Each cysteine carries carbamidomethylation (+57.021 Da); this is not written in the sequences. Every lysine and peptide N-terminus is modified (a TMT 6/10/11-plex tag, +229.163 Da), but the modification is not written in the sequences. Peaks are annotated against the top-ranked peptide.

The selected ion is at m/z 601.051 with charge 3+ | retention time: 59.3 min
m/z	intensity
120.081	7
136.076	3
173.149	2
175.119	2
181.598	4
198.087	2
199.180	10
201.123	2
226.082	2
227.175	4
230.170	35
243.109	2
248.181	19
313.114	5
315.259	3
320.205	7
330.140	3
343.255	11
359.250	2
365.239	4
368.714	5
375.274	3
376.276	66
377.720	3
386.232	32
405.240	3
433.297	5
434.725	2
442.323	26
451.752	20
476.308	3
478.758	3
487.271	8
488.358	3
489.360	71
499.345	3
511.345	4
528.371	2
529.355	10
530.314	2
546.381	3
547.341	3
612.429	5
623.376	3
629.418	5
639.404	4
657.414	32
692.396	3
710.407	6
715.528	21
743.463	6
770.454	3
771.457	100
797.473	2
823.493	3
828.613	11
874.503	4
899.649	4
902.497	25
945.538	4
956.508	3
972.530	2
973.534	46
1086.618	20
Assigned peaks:
y1 376.276
y2 489.360
y4 715.528
y5 828.613
y6 899.649
b1 343.255
b2 442.323
b3 529.355
b4 657.414
b5 771.457
b6 902.497
b7 973.534
b8 1086.618
y1-NH3 359.250
b3-H2O 511.345
b4-H2O 639.404
b7-NH3 956.508
a1 315.259
a4 629.418
a5 743.463
a6 874.503
a7 945.538
internal LI-CO 199.180
internal LI 227.175
internal QN 243.109
internal SQN 330.140
cleaved tag 230.170
Best match: LVSQNMALILLK (0.99)
Molecular formula: C77[13C]8H151N17[15N]2O20S; Calculated mass: 1800.1313 Da; Intensity explained: 74%; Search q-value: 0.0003; Measured neutral mass: 1800.131 Da

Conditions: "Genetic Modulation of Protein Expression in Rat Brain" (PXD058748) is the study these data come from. Source organism: Rattus norvegicus. Recorded for this sample: material: whole brain. The digestion used trypsin. The mass spectrometer used was Orbitrap Fusion, with HCD as the fragmentation method.